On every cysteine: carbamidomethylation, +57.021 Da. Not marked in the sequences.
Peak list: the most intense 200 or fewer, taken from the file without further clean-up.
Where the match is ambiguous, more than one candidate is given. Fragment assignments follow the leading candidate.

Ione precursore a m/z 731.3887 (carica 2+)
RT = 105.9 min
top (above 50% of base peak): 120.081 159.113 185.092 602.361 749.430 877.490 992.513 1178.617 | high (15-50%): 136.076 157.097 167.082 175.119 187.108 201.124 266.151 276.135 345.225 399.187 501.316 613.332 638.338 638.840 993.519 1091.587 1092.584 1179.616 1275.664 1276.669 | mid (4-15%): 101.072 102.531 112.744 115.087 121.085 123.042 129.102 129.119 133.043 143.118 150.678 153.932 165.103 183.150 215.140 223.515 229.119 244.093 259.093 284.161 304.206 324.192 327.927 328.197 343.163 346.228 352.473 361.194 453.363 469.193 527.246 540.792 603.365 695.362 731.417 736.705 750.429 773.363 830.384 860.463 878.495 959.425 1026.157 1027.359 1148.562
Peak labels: [(175.119, "y1+"), (345.225, "y3+"), (501.316, "y5+"), (602.361, "y6+"), (749.430, "y7+"), (877.490, "y8+"), (992.513, "y9+"), (1091.587, "y10+"), (1178.617, "y11+"), (1275.664, "y12+"), (638.338, "y12++"), (187.108, "b2+"), (284.161, "b3+"), (328.197, "y3-NH3+"), (860.463, "y8-NH3+"), (266.151, "b3-H2O+"), (159.113, "a2+"), (129.102, "internal-GV-CO"), (157.097, "internal-GV"), (167.082, "internal-PS-H2O"), (185.092, "internal-PS"), (244.093, "internal-DQ"), (276.135, "internal-QF"), (343.163, "internal-VDQ"), (399.187, "internal-PSVD"), (527.246, "internal-PSVDQ"), (101.072, "immonium Q"), (120.081, "immonium F"), (121.085, "immonium F M+1"), (346.228, "y3+ M+1"), (603.365, "y6+ M+1"), (638.840, "y12++ M+1"), (750.429, "y7+ M+1"), (878.495, "y8+ M+1"), (993.519, "y9+ M+1"), (1092.584, "y10+ M+1"), (1179.616, "y11+ M+1"), (1276.669, "y12+ M+1")]
Interpretation: SVPSVDQFTGVGIR (almost certain)
Formula: C64H104N18O21 | Monoisotopic mass: 1460.7623 Da | Matched intensity: 79% | Bond coverage: 10 of 13 | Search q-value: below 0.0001 | Organism: Homo sapiens | Observed mass: 1460.763 Da | Order not shown by the fragments: S1-V2, G10-V11, G12-I13

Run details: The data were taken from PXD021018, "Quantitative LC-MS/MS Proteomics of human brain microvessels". Derived from Homo sapiens. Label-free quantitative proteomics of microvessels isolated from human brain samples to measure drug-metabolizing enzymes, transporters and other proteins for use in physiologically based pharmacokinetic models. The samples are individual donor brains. Recorded for this sample: material: brain microvessels; extract: tryptic peptides (FASP). Digestion: trypsin. Fragmentation was carried out by HCD, with Q Exactive HF as the instrument.